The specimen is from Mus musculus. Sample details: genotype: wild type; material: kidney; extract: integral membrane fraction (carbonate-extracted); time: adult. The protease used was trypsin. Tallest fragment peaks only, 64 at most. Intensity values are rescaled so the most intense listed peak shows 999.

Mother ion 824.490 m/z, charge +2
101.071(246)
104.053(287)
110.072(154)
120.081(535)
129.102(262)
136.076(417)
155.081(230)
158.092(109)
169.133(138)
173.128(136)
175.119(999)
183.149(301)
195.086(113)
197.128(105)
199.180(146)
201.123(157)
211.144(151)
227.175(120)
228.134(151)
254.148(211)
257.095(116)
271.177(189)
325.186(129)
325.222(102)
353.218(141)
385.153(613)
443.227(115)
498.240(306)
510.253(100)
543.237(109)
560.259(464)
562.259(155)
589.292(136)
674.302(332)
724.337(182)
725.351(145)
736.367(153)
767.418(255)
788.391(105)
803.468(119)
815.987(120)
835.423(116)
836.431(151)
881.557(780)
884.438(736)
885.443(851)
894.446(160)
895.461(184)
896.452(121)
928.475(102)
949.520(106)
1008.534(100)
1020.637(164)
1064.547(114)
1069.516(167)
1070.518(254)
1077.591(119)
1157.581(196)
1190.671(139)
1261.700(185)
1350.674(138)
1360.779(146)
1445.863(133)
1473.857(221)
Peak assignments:
175.119,y1 +R
881.557,y9
257.095,b2 +C(+39.99)L
385.153,b3 +Q
498.240,b4 +L
767.418,b6 +LR
1077.591,b10
1190.671,b11 +L
1261.700,b12 +A
1360.779,b13 +V
1473.857,b14 +L
158.092,y1-NH3
271.177,y2-NH3
1020.637,y10-NH3
1445.863,a14
815.987,precursor-NH3++
101.071,immonium Q
Proposed sequence: C(+39.99)LQLLRPGGVLAVLR (likely, 75%)
Precursor neutral mass: 1646.965 Da